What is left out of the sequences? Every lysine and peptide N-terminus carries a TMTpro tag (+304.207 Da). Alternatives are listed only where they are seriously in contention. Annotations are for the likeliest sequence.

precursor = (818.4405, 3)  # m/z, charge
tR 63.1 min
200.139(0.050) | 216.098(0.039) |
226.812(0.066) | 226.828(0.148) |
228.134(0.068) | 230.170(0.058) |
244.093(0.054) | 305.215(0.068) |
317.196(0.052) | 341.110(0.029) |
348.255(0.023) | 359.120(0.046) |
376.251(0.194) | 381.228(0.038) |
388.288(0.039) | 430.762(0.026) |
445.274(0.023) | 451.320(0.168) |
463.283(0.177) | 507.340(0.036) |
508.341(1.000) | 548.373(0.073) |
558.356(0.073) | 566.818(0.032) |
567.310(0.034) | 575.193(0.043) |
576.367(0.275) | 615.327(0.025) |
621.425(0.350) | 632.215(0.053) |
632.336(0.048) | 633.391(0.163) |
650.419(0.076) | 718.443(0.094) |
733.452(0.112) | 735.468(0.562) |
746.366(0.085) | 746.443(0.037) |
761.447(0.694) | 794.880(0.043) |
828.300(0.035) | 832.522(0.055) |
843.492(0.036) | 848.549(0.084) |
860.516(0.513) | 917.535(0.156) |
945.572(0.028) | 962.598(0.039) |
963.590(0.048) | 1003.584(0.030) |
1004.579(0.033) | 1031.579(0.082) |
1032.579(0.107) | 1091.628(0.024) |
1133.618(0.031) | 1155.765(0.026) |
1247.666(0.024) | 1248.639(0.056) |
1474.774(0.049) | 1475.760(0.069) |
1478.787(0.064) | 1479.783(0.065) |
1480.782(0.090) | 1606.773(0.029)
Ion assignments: 451.320: y1; 508.341: y2; 621.425: y3; 735.468: y4; 848.549: y5; 962.598: y6; 1091.628: y7; 376.251: b1; 463.283: b2; 576.367: b3; 633.391: b4; 761.447: b5; 860.516: b6; 917.535: b7; 1133.618: b9; 1248.639: b10; 718.443: y4-NH3; 945.572: y6-NH3; 445.274: b2-H2O; 558.356: b3-H2O; 843.492: b6-NH3; 348.255: a1; 548.373: a3; 733.452: a5; 832.522: a6; 200.139: internal QV-CO; 216.098: internal NE-CO; 228.134: internal QV; 244.093: internal NE; 341.110: internal DNE-H2O; 359.120: internal DNE; 305.215: intact tag
Top hit: ASIGQVGN(deam)TDNENINLGK (prob. 75%); else ASIGQVGNTDN(deam)ENINLGK (prob. 10%); else none of these (prob. 15%)
Localization is not certain.
Source protein: Large ribosomal subunit protein uL2 (rplB, Q6MJ17)
Protein positions: 190-207
Observed mass: 2452.300 Da

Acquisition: Enzyme used for proteolysis: trypsin. Source instrument: Orbitrap Fusion Lumos.